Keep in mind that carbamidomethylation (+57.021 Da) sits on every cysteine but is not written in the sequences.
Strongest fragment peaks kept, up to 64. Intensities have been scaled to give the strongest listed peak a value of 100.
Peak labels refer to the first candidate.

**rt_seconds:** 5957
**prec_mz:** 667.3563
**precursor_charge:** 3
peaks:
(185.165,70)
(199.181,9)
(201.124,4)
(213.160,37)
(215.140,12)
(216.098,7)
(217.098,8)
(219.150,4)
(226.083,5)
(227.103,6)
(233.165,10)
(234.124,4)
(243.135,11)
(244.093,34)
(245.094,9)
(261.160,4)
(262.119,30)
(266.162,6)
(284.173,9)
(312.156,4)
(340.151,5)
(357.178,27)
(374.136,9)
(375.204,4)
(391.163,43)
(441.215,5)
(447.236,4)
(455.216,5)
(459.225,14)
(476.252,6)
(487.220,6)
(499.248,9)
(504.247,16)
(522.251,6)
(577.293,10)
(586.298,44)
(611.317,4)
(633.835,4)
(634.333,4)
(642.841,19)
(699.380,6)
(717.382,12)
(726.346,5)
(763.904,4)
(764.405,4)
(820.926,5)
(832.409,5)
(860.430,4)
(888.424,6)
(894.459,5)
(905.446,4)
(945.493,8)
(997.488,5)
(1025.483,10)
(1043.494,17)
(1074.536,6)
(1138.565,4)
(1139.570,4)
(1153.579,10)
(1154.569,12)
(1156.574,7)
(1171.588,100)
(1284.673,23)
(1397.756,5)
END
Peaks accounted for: 185.165 (a2) | 213.160 (b2) | 215.140 (EI-CO internal) | 216.098 (NE-CO internal) | 226.083 (NE-H2O internal) | 227.103 (PE internal) | 233.165 (LF-CO internal) | 234.124 (FN-CO internal) | 243.135 (EI internal) | 244.093 (NE internal) | 261.160 (LF internal) | 262.119 (FN internal) | 266.162 (y2-H2O) | 284.173 (y2) | 357.178 (NEI internal) | 375.204 (LFN internal) | 391.163 (FNE internal) | 447.236 (y3) | 455.216 (PEID internal) | 504.247 (LFNE internal) | 577.293 (y9-H2O(2+)) | 586.298 (y9(2+)) | 611.317 (PEIDR internal) | 633.835 (y10-H2O(2+)) | 634.333 (y10-NH3(2+)) | 642.841 (y10(2+)) | 699.380 (y11(2+)) | 717.382 (y5) | 763.904 (y12(2+)) | 764.405 (y12(2+) 13C) | 820.926 (y13(2+)) | 832.409 (y6) | 894.459 (y14(2+)) | 945.493 (y7) | 1074.536 (y8) | 1153.579 (y9-H2O) | 1154.569 (y9-NH3) | 1171.588 (y9) | 1284.673 (y10) | 1397.756 (y11)
Leading candidate: VLFNEILPEIDRNYHK
Chance of being right: 99%
Molecular formula: C92H142N24O26
Intensity explained: 79%
Bonds covered: 12 of 15
Observed mass: 1999.047 Da

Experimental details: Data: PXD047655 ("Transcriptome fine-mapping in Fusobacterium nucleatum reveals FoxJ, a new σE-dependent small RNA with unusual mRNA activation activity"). The material is from Fusobacterium nucleatum subsp. nucleatum ATCC 23726. Conditions of this sample: strain: ATCC 23726; material: cells; genome: NZ_CP028109.1. The digestion used trypsin. Acquired on Orbitrap Fusion with HCD.